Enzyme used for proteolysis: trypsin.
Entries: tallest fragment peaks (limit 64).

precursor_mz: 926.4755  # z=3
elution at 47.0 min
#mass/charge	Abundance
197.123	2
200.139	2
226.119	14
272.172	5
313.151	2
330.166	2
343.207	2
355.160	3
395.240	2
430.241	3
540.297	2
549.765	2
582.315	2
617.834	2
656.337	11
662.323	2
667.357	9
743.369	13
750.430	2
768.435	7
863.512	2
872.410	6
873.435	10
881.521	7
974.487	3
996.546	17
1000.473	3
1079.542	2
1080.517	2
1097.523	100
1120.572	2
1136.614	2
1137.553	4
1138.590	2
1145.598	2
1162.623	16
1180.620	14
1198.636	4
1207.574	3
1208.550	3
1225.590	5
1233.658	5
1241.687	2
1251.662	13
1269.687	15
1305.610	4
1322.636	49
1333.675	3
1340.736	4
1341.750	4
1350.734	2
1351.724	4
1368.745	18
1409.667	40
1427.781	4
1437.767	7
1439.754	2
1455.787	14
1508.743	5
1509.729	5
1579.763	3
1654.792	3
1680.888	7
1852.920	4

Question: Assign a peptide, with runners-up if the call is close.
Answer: QRAPTITIDTTAVSPQPQESPESAPR
ID confidence: very high
Not ruled out: none close

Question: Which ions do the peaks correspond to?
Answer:
y2+	272.172
y3+	343.207
y4+	430.241
y6+	656.337
y7+	743.369
y8+	872.410
y9+	1000.473
y10+	1097.523
y11+	1225.590
y12+	1322.636
y13+	1409.667
y14+	1508.743
y15+	1579.763
b7+	768.435
b8+	881.521
b9+	996.546
b11+	1198.636
b12+	1269.687
b13+	1368.745
b14+	1455.787
b16+	1680.888
y11-H2O+	1207.574
y11-NH3+	1208.550
y12-NH3+	1305.610
b7-H2O+	750.430
b8-H2O+	863.512
b10-H2O++	540.297
b11-H2O+	1180.620
b12-H2O+	1251.662
b13-H2O+	1350.734
b13-NH3+	1351.724
b14-H2O+	1437.767
a12+	1241.687
a14+	1427.781
int(PQ)	226.119
int(SPQ)	313.151
int(TID)	330.166
int(PQE)	355.160

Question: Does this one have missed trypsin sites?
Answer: 1 skipped, after R2.

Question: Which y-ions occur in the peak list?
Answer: y2, y3, y4, y6, y7, y8, y9, y10, y11, y12, y13, y14 and y15.